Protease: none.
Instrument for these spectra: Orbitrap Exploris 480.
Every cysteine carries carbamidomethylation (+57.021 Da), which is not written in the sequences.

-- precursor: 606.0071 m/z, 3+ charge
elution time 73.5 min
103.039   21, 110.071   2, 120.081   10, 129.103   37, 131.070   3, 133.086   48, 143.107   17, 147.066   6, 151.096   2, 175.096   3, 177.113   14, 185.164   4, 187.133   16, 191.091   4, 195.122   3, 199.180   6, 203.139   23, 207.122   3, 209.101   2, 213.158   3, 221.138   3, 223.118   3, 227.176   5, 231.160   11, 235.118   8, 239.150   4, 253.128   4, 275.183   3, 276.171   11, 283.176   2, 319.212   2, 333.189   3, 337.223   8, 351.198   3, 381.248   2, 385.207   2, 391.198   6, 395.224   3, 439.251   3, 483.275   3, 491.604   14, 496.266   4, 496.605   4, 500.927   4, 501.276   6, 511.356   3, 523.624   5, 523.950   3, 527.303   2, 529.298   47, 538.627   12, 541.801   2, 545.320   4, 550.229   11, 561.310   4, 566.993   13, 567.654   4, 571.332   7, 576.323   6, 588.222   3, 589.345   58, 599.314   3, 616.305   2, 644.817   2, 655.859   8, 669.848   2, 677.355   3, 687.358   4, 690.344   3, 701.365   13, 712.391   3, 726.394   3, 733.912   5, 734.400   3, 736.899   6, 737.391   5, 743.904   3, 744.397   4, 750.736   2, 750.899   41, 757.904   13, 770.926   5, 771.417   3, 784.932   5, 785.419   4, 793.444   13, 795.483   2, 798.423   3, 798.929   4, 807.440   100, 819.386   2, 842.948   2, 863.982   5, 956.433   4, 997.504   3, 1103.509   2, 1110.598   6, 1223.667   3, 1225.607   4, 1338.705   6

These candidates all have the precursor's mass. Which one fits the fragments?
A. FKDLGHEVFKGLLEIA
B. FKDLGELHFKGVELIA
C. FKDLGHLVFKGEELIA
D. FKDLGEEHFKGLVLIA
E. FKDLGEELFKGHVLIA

Candidate D: FKDLGEEHFKGLVLIA. Matched b and y fragment ions: 7 for A, 9 for B, 9 for C, 15 for D and 11 for E.

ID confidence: high
Ion assignments: immonium H = 110.071; immonium F = 120.081; y2 = 203.139; b2 = 276.171; b3 = 391.198; b5 = 561.310; b10++ = 616.305; b11++ = 644.817; b6 = 690.344; b12++ = 701.365; b13++ = 750.899; y14++ = 770.926; b14-H2O++ = 798.423; b14-NH3++ = 798.929; b14++ = 807.440; b7 = 819.386; b15++ = 863.982; b8 = 956.433; b9 = 1103.509